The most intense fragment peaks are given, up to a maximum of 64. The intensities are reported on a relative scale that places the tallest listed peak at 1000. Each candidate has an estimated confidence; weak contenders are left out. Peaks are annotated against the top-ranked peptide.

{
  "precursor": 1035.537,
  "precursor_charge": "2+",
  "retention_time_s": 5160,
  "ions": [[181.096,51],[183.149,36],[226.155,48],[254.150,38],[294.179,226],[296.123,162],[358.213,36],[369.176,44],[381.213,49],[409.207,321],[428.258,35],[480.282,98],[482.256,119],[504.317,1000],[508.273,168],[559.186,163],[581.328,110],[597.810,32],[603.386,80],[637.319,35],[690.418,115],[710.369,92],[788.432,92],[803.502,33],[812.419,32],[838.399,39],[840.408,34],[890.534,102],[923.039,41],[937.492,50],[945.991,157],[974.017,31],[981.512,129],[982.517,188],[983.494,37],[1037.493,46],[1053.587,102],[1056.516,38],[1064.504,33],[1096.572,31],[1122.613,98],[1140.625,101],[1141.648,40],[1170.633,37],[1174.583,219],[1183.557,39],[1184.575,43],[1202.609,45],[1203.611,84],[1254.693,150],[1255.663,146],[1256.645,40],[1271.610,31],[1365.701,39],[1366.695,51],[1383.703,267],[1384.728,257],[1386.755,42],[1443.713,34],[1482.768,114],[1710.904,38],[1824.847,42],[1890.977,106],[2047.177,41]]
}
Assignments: y2 +FK 294.18 | y4 +PI 504.32 | y5 +V 603.39 | y6 +S 690.42 | y7 +I 803.50 | y8 +S 890.53 | y9 +Y 1053.59 | y10 +S 1140.63 | y11 +N 1254.69 | y12 +E 1383.70 | y13 +V 1482.77 | y15 +DL 1710.90 | y10-H2O 1122.61 | y12-H2O 1365.70 | y12-NH3 1366.70 | internal PIF 358.21
Best match: [Acetyl]-M[Oxidation]VADLVENSYSISVPIFK (confidence 0.90)
Mods: acetylation on the N-terminus and oxidation on M1
Theoretical neutral mass: 2069.0391 Da
Share of listed intensity explained: 40%
Protein: Vigilin (HDLBP, Q00341)
Taxon: Homo sapiens
Neutral mass: 2069.059 Da
Residues the ladder does not order: M1-A3, D4-L5, P15-I16, F17-K18

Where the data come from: The sample was taken from Homo sapiens. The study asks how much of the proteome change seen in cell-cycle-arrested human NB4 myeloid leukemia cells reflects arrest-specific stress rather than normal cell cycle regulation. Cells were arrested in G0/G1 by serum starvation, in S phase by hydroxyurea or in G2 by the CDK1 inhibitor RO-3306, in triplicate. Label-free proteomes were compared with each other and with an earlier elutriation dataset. Conditions of this sample: strain: NB4; material: cells; medium: RPMI-1640; method: label-free nanoLC-MS/MS, Q Exactive, Top10 HCD. Enzymatic digestion was performed using trypsin. Fragment ions were generated by HCD.